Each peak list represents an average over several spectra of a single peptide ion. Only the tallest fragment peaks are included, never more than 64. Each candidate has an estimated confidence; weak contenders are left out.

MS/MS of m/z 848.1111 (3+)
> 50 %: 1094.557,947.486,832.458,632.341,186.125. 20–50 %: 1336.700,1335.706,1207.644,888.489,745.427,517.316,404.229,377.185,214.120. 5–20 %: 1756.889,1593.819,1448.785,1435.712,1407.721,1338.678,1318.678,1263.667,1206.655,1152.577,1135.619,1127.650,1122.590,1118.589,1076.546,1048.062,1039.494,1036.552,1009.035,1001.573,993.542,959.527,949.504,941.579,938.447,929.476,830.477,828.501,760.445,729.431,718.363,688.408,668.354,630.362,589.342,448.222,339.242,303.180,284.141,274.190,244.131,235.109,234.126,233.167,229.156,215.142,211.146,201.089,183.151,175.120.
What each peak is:
175.120: y1+
183.151: internal PL-CO
186.125: a2+
201.089: internal AE
211.146: internal PL
214.120: b2+
215.142: internal LT
235.109: internal YA
303.180: y2+
339.242: internal PLK
377.185: b3+
404.229: y3+
448.222: b4+
517.316: y4+
589.342: internal PLKYS
632.341: y5+
668.354: b12++
688.408: internal PLKYSV
745.427: y6+
832.458: y7+
929.476: y8-H2O+
947.486: y8+
1036.552: b9+
1048.062: y18++
1076.546: y9-H2O+
1094.557: y9+
1118.589: b10-NH3+
1135.619: b10+
1206.655: b11+
1207.644: y10+
1318.678: b12-NH3+
1335.706: b12+
1336.700: b12+ isotope
1407.721: y12+
1448.785: b13+
1593.819: y14+
1756.889: y15+
Possible identities: {"NVYAPLKYSVAEIFDSIDLTQR": "99%"}
Monoisotopic mass: 2541.3115 Da; Intensity explained: 75%; Protein: Chromosome partition protein MukF (mukF, P60293)

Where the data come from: Organism(s): Escherichia coli. For these spectra the fragmentation method was HCD.